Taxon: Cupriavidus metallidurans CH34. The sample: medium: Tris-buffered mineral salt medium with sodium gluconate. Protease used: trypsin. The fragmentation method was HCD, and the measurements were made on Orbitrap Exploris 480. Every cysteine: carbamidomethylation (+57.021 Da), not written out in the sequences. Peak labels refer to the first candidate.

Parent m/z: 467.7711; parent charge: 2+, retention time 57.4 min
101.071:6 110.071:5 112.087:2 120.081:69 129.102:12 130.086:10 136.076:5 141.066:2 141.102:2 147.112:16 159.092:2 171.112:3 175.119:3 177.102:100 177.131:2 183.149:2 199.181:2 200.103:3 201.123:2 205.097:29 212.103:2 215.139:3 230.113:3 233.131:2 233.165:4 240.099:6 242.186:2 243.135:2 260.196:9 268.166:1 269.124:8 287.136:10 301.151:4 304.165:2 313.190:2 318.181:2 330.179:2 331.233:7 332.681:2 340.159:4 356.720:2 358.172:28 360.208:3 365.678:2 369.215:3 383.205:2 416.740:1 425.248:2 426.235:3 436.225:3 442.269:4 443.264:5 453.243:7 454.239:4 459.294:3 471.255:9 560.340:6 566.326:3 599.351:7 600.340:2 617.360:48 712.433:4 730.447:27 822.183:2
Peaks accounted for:
147.11,y1 +K
260.20,y2 +I
331.23,y3 +A
459.29,y4 +Q
560.34,y5 +T
617.36,y6 +G
730.45,y7 +L
205.10,b2 +GF
318.18,b3 +L
129.10,y1-H2O
130.09,y1-NH3
242.19,y2-H2O
442.27,y4-NH3
599.35,y6-H2O
712.43,y7-H2O
356.72,y7-H2O^2+
177.10,a2
171.11,internal LG
200.10,internal QA
212.10,internal TQ-H2O
230.11,internal TQ
269.12,internal GTQ-H2O
287.14,internal GTQ
301.15,internal TQA
358.17,internal GTQA
101.07,Imm-Q
120.08,Imm-F
Best hit: GFLGTQAIK, firm
Modifications: none | Calculated monoisotopic mass: 933.5284 Da | Mass error: -0.8 ppm | Protein: Glutathione peroxidase (gpo, Q1LJ69) | Position in protein: 116-124